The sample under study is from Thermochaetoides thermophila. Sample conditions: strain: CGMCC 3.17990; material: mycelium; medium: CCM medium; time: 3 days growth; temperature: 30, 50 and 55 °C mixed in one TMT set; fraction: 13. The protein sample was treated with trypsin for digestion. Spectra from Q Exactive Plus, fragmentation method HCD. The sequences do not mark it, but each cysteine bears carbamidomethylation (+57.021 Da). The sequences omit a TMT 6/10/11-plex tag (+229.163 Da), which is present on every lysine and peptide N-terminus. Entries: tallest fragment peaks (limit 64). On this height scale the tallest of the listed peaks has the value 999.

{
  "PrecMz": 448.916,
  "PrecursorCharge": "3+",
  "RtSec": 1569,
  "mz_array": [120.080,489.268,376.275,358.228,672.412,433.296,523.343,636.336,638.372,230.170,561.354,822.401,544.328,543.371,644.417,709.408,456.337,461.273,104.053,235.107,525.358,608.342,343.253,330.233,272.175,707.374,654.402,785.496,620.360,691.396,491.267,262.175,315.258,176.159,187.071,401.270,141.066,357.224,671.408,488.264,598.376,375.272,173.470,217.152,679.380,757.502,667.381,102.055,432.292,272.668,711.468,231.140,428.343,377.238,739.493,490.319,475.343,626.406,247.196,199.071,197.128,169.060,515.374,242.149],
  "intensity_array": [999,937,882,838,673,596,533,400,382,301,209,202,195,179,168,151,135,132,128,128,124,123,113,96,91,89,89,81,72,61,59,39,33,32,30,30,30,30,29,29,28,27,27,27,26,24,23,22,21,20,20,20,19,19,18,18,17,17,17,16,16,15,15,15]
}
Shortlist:
#1 QMFADFK	very high, 99%
PTMs: only the fixed ones | Calculated mass: 1343.7313 Da | Explained intensity: 65% | Bonds covered: 6 of 6 | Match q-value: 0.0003 | Neutral mass: 1343.726 Da | Residues the ladder does not order: none
Marked peaks: 104.053: immonium M, 120.080: immonium F, 187.071: AD internal, 230.170: whole tag, 262.175: y2++, 330.233: a1, 358.228: b1, 376.275: y1, 461.273: a2, 489.268: b2, 523.343: y2, 608.342: a3, 620.360: y3-H2O, 636.336: b3, 638.372: y3, 679.380: a4, 691.396: y4-H2O, 707.374: b4, 709.408: y4, 822.401: b5
Another precursor seems to contribute: LLSELQGK/3 at m/z 449.29, with 433.296: y2, 456.337: b2, 543.371: b3, 561.354: y3, 672.412: b4, 785.496: b5